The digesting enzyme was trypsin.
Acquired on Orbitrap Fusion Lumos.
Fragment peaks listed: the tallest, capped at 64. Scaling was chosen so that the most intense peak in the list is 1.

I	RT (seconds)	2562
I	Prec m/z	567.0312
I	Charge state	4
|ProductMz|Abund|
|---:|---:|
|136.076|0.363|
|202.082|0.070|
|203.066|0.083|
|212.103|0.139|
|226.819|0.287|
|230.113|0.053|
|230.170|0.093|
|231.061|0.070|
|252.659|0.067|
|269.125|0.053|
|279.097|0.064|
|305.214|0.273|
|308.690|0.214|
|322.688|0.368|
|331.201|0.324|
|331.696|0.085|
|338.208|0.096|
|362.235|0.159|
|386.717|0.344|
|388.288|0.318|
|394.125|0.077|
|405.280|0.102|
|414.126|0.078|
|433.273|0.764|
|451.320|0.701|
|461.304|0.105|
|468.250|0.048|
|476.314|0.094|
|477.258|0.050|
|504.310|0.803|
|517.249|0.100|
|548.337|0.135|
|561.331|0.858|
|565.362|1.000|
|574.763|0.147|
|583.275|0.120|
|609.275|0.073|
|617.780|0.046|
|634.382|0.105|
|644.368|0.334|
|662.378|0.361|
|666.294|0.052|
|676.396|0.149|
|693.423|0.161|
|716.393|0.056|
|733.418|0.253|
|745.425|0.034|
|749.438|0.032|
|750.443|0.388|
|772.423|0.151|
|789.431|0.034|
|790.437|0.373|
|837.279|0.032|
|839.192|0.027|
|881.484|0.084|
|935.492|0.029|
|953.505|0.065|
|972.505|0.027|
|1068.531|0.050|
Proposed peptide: [+304.2071]-GAAGTQYDDSNMGQNK[+304.2071]
Conf.: 0.99
Other contenders: none found
PTMs: a TMTpro tag on the N-terminus and a TMTpro tag on K16 | Formula: C81[13C]14H151N23[15N]4O34S | Bond coverage: 13 of 15 | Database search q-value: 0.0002 | Precursor neutral mass: 2264.096 Da
Assigned peaks:
m/z 136.076: Y immonium
m/z 202.082: internal-SN
m/z 203.066: internal-DS
m/z 212.103: internal-TQ-H2O
m/z 230.113: internal-TQ
m/z 231.061: internal-DD
m/z 279.097: internal-YD
m/z 305.214: tag ion
m/z 362.235: b1+
m/z 394.125: internal-YDD
m/z 405.280: a2+
m/z 433.273: b2+
m/z 451.320: y1+
m/z 476.314: a3+
m/z 504.310: b3+
m/z 548.337: y2-NH3+
m/z 561.331: b4+
m/z 565.362: y2+
m/z 634.382: a5+
m/z 644.368: b5-H2O+
m/z 662.378: b5+
m/z 676.396: y3-NH3+
m/z 693.423: y3+
m/z 733.418: y4-NH3+
m/z 750.443: y4+
m/z 772.423: b6-H2O+
m/z 790.437: b6+
m/z 881.484: y5+
m/z 935.492: b7-H2O+
m/z 953.505: b7+
m/z 1068.531: b8+